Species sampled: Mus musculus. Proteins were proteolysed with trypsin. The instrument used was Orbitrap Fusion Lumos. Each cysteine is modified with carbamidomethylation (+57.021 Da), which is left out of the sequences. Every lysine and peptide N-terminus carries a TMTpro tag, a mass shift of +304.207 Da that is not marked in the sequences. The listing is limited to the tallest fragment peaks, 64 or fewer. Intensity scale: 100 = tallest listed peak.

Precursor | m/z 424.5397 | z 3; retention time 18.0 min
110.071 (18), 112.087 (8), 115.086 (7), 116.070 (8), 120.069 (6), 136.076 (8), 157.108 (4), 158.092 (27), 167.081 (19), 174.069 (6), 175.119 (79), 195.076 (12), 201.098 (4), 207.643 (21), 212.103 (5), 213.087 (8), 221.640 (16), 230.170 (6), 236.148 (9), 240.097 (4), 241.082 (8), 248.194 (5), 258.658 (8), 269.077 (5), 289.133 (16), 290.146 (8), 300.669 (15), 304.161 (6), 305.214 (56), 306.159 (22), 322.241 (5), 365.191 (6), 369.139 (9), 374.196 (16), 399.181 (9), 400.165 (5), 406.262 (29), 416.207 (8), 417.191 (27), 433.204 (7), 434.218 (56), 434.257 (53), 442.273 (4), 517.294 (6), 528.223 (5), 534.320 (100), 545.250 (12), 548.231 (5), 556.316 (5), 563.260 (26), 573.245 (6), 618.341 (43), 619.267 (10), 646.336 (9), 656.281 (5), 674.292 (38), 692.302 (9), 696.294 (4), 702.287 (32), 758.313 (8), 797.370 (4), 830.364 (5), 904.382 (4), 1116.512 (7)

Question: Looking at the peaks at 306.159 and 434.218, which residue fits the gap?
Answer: Gap 128.059: glutamine (Q), residue mass 128.059.

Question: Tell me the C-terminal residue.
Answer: Arginine, written R.

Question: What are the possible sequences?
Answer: EQM(ox)EQMR, high, 99%

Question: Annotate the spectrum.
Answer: 534.320 = a2, 175.119 = y1, 434.218 = y3, 305.214 = cleaved tag, 434.257 = b1, 406.262 = a1, 158.092 = y1-NH3, 417.191 = y3-NH3, 563.260 = y4, 306.159 = y2, 289.133 = y2-NH3, 545.250 = y4-H2O, 112.087 = R-NH3 immonium, 416.207 = y3-H2O, 157.108 = y1-H2O
Apparently also in the isolation window: HGGPADEER, 3+, precursor 424.55. Ions: 304.161 = y2, 433.204 = y3, 548.231 = y4, 556.316 = b3, 619.267 = y5, 830.364 = y8